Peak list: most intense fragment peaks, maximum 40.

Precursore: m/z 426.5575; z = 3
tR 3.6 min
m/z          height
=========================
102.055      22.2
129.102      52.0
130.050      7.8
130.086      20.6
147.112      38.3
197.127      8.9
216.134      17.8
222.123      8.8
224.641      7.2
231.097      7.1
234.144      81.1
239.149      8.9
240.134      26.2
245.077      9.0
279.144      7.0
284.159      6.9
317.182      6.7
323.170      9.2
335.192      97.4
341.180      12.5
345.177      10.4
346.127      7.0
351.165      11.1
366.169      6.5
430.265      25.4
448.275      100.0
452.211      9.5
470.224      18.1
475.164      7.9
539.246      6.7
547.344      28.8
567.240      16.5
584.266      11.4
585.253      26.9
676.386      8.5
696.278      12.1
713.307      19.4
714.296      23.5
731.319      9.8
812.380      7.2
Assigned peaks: y1 +K (147.112), y2 +S (234.144), y3 +T (335.192), y4 +L (448.275), y4++ (224.641), y5 +V (547.344), y6 +E (676.386), b6 (731.319), y1-H2O (129.102), y1-NH3 (130.086), y2-H2O (216.134), y3-H2O (317.182), y4-H2O (430.265), b2-H2O (239.149), b2-NH3 (240.134), b3-NH3 (341.180), b4-NH3 (470.224), b5-H2O (584.266), b5-NH3 (585.253), b6-H2O (713.307), b6-NH3 (714.296), b7-H2O (812.380), internal TE (231.097), internal ED (245.077), internal TEDE (475.164), imm E (102.055)
Leading candidate: QKTEDEVLTSK
Assignment confidence: very high
Other candidates: none
Calculated mass: 1276.6511 Da
Precursor mass error: -0.3 ppm
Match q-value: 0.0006
Precursor neutral mass: 1276.651 Da

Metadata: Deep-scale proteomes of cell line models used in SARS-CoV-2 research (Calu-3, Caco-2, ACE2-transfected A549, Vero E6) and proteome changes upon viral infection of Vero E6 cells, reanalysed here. The protein sample was treated with trypsin for digestion. Acquisition was done on Orbitrap Fusion Lumos.